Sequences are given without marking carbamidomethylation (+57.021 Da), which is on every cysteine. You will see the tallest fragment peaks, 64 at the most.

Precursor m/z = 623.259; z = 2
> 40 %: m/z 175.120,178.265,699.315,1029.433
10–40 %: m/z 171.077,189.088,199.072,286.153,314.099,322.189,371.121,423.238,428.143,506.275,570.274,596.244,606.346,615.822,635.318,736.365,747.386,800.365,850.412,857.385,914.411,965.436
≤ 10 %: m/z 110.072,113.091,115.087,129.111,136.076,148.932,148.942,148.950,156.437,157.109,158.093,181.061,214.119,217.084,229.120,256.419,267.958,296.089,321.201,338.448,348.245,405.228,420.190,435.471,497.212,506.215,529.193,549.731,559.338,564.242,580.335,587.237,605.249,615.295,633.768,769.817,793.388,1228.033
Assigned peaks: {"y_1": 175.120, "y_2": 322.189, "y_3": 423.238, "y_4": 570.274, "y_5": 699.315, "y_6": 800.365, "y_7": 857.385, "y_8": 914.411, "y_9": 1029.433, "b_2": 217.084, "y_1-H2O": 157.109, "y_1-NH3": 158.093, "y_3-H2O": 405.228, "y_4-CH4SO": 506.275, "y_5-CH4SO": 635.318, "y_6-CH4SO": 736.365, "y_7-CH4SO": 793.388, "y_7-H2O^2+": 420.190, "y_8-CH4SO": 850.412, "y_9-CH4SO": 965.436, "y_9-H2O^2+": 506.215, "y_10-H2O^2+": 549.731, "b_2-H2O": 199.072, "b_3-H2O": 314.099, "b_4-H2O": 371.121, "b_5-H2O": 428.143, "b_6-H2O": 529.193, "a_2": 189.088}
Putative peptide: ESDGGTEM[Oxidation]TFR (99%)
Elemental formula: C49H76N14O22S; Calculated monoisotopic mass: 1244.4979 Da; Matched intensity: 58%; Cleavages seen: 9 of 10; Source protein: Hypothetical conserved protein (RHE_CH01075, Q2KBA3); Organism: Rhizobium etli; Neutral mass: 1244.503 Da; Order not shown by the fragments: E1-S2

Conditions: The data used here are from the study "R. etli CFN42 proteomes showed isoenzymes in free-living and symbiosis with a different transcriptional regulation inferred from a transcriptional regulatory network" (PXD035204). The sample analysed here came from Rhizobium etli CFN 42. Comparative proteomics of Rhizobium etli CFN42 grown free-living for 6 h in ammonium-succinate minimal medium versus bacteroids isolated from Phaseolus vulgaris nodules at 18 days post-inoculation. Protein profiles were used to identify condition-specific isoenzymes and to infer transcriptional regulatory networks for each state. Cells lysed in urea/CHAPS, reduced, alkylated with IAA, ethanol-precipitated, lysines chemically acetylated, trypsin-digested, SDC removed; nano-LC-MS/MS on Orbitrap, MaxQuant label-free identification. Sample details: strain: CFN42; material: bacteroids from root nodules; setting: symbiosis with Phaseolus vulgaris; time: 18 days post-inoculation. The digesting enzyme was trypsin. Acquired on LTQ with HCD.